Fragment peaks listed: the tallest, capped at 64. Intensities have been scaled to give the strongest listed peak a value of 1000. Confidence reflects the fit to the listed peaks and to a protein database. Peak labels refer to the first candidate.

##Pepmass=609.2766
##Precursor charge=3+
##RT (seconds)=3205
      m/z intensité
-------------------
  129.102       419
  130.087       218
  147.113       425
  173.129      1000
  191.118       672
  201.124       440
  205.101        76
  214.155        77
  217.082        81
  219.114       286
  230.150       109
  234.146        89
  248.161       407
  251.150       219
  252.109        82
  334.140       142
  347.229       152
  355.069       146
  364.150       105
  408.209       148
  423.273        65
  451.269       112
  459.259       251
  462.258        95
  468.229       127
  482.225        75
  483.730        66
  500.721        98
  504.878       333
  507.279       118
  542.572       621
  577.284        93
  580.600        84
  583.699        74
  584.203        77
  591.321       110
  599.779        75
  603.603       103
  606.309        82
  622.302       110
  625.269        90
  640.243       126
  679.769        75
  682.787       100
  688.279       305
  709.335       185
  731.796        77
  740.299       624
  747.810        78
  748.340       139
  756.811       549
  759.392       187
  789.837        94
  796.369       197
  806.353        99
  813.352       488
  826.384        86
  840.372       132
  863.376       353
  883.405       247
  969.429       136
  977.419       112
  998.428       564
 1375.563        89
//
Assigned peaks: y1-18 at 129.102; y1-17 at 130.087; y1 at 147.113; a2 at 173.129; b2 at 201.124; y2-18 at 230.150; y2 at 248.161; LH internal at 251.150; HN internal at 252.109; y3 at 347.229; a4 at 423.273; b4 at 451.269; y4 at 462.258; b8^2+ at 482.225; y9^2+ at 500.721; y13^3+ at 504.878; y14^3+ at 542.572; y5 at 577.284; precursor-17^3+ at 603.603; b11^2+ at 625.269; y12-17^2+ at 679.769; b12^2+ at 682.787; y12^2+ at 688.279; b13^2+ at 740.299; y13-18^2+ at 747.810; y13^2+ at 756.811; b14^2+ at 789.837; y7 at 806.353; y14^2+ at 813.352; b7 at 826.384; y8 at 863.376; y12 at 1375.563
Interpretation: SILHNC[Carbamidomethyl]THGNDDDVTK
Probability: 0.99
Other contenders: n/a
PTMs: carbamidomethylation on C6
Chemical formula: C73H116N24O29S
Calculated monoisotopic mass: 1824.8061 Da
Mass error: +1.0 ppm
Share of listed intensity explained: 61%
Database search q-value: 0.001
Protein: 5'-3' exoribonuclease 1 (XRN1, P22147)
Protein positions: 38-53
Cleavage: one end was not made by the enzyme
Order not fixed by the main ion series: S1-I2, N5-T7, N10-D11

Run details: The biological source of the sample is Saccharomyces cerevisiae. Sample conditions: treatment: anti-FLAG pull-down (bait Xrn1-FLAG); extract: SDS-PAGE in-gel tryptic digest. Digestion was done with trypsin. Peptides were fragmented with HCD and the spectra were recorded on Q Exactive.